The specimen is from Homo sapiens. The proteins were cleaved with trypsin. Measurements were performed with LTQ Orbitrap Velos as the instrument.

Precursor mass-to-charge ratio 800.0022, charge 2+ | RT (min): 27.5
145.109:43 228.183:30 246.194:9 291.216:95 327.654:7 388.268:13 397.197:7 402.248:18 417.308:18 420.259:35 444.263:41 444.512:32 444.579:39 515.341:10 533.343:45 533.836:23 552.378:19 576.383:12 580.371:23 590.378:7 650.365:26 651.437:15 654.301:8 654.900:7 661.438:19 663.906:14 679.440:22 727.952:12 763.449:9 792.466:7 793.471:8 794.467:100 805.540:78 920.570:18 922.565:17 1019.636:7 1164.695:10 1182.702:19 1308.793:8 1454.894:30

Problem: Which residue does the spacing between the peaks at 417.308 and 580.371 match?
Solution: Peak-to-peak difference 163.063; matches tyrosine (Y), residue mass 163.063.

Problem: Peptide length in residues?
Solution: Length: 8 residues.

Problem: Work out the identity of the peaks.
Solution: {"y1": 291.216, "y2": 420.259, "y3": 533.343, "y4": 805.540, "y5": 920.570, "y6": 1019.636, "y7": 1182.702, "b1": 417.308, "b2": 580.371, "b3": 679.440, "b4": 794.467, "b5 2+": 533.836, "b6 2+": 590.378, "b7": 1308.793, "b7 2+": 654.900, "y2-H2O": 402.248, "y7-H2O": 1164.695, "a2": 552.378, "internal YVDK(+144.10)": 650.365, "whole tag": 145.109}

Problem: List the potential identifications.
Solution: (+144.10)-K(+144.10)YVDK(+144.10)LEK(+144.10)
Estimated confidence: very high

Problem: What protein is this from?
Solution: Ubiquitin carboxyl-terminal hydrolase 5 (USP5, P45974), residues 353 to 360.

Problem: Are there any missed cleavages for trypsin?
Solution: 2 left uncut: after K1 and K5.

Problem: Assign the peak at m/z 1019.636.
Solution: m/z 1019.636 is labelled y6, which refers to the last 6 residues (VDKLEK), charge 1+.

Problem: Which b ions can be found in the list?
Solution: b1, b2, b3, b4, b5, b6 and b7.